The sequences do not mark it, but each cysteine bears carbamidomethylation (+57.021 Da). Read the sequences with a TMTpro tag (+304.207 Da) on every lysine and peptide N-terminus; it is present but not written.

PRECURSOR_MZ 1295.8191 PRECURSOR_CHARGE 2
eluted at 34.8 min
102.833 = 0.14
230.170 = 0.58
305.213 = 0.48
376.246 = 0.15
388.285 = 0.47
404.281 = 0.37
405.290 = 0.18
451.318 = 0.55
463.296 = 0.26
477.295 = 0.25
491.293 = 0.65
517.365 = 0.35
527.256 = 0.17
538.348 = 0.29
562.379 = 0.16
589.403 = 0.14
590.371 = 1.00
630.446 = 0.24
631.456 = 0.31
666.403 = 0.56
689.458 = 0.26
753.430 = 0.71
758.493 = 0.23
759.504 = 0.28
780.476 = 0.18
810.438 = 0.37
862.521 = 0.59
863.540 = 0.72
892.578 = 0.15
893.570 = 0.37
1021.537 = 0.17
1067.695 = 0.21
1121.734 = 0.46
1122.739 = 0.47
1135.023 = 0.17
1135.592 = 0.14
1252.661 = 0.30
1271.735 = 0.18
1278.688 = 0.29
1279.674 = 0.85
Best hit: ATLVKPTPVNVPVSQK (99%)
Mods: only the fixed ones; Monoisotopic mass: 2589.6039 Da; Precursor mass error: +7.6 ppm; Intensity explained: 37%; Bonds covered: 10 of 15; Source protein: Programmed cell death 6-interacting protein (Pdcd6ip, Q9WU78); Protein positions: 335-350; Species: Mus musculus
Annotation: 305.213: whole tag, 376.246: b1, 451.318: y1, 477.295: b2, 562.379: a3, 590.371: b3, 666.403: y3, 689.458: b4, 758.493: b9²⁺, 862.521: y5, 1121.734: b5, 1122.739: b5 isotope, 1271.735: y9

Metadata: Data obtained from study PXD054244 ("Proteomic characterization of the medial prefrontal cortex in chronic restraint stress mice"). Sampled organism(s): Mus musculus. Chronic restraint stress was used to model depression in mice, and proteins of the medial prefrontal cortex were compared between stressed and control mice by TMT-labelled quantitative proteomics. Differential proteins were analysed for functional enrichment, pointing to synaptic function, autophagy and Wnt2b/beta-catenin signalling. Experimental condition: material: medial prefrontal cortex. The proteins were cleaved with trypsin. Mass spectrometer used: Orbitrap Fusion Lumos.